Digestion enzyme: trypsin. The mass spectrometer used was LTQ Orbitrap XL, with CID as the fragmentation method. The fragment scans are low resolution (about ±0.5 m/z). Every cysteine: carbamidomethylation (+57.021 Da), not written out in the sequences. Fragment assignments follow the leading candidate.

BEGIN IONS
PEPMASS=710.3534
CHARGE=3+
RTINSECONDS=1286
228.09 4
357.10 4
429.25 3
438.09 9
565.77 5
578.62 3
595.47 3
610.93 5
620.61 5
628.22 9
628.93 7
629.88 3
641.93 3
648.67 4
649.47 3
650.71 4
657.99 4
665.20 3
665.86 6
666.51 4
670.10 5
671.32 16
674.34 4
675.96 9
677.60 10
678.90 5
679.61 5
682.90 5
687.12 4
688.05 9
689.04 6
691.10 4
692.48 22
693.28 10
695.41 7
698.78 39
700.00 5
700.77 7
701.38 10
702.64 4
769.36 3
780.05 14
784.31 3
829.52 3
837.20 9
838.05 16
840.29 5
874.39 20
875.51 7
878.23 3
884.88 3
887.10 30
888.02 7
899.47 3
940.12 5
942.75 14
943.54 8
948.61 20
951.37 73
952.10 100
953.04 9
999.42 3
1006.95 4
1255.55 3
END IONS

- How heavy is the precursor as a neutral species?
  2128.038 Da = 3 × (m/z − 1.00728).

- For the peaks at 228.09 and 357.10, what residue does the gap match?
  The difference is 129.01, which corresponds to glutamate (E), residue mass 129.04.

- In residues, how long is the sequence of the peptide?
  Residues: 19.

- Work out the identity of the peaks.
  874.39 [y8]; 565.77 [y10²⁺]; 780.05 [y14²⁺]; 837.20 [y15²⁺]; 887.10 [y16²⁺]; 951.37 [y17²⁺]; 228.09 [b2]; 357.10 [b3]; 999.42 [b9]; 1255.55 [b11]; 628.22 [b11²⁺]; 784.31 [b14²⁺]; 948.61 [b17²⁺]; 942.75 [y17-H2O²⁺]; 875.51 [y8 13C]

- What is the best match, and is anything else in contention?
  VQEVDTQAQKQPQSEAQKS
Confidence: secure, 99%

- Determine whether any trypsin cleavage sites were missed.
  Yes, 2: after K10 and K18.

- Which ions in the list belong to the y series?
  y8, y10, y14, y15, y16 and y17.